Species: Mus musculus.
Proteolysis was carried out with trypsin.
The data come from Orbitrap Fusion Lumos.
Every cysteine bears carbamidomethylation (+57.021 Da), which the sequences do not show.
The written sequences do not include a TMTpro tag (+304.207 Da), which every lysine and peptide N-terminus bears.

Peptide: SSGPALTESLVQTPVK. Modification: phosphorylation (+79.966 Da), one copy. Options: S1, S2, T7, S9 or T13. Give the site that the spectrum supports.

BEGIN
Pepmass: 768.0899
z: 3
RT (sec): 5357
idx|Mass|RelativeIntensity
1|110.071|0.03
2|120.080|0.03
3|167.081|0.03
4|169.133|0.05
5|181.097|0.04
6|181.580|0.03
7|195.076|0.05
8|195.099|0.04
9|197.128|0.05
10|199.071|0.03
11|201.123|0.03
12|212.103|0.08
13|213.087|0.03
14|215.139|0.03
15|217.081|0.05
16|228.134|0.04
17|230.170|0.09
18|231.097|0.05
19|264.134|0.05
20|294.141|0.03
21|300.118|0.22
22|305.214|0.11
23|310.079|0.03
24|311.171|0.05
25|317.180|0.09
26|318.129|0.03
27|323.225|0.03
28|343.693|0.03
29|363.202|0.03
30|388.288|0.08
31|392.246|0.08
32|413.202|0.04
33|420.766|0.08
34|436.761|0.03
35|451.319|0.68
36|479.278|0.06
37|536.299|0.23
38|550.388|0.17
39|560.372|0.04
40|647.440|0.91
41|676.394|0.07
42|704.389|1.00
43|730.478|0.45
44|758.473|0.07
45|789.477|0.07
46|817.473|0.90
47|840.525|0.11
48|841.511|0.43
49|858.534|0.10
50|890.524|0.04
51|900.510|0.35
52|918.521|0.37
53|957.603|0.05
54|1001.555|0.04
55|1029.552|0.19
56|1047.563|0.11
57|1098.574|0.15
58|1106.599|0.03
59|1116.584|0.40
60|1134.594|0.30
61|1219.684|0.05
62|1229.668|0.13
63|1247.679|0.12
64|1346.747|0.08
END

It sits on T13: SSGPALTESLVQT[Phospho]PVK. b9 at 1134.594, b10 at 1247.679 and b11 at 1346.747 can be matched with the modification on T13, but not with it on S9. Placement on T13 fits b7 at 918.521, b9 at 1134.594 and b10 at 1247.679; placement on T7 does not. Looking at b5 at 704.389, b6 at 817.473 and b7 at 918.521, the match is with T13, not with S2.

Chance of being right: 99%
Labelled peaks: 704.39 [b5], 647.44 [y3], 817.47 [b6], 451.32 [y1], 730.48 [y4-H3PO4], 1116.58 [b9-H2O], 918.52 [b7], 900.51 [b7-H2O], 1134.59 [b9], 536.30 [b3], 300.12 [internal TES-H2O], 1029.55 [b8-H2O], 550.39 [y2], 1229.67 [b10-H2O], 1247.68 [b10], 1047.56 [b8], 305.21 [cleaved tag], 858.53 [y5-H3PO4], 1346.75 [b11], 392.25 [b1], 676.39 [a5], 789.48 [a6], 479.28 [b2], 1219.68 [a10], 231.10 [internal TE], 957.60 [y6-H3PO4], 197.13 [internal PV], 169.13 [internal PV-CO], 217.08 [internal ES], 228.13 [internal VQ], 890.52 [a7], 1106.60 [a9], 215.14 [internal LT], 213.09 [internal TE-H2O], 310.08 [internal QT[Phospho]], 318.13 [internal TES], 201.12 [internal SL], 199.07 [internal ES-H2O]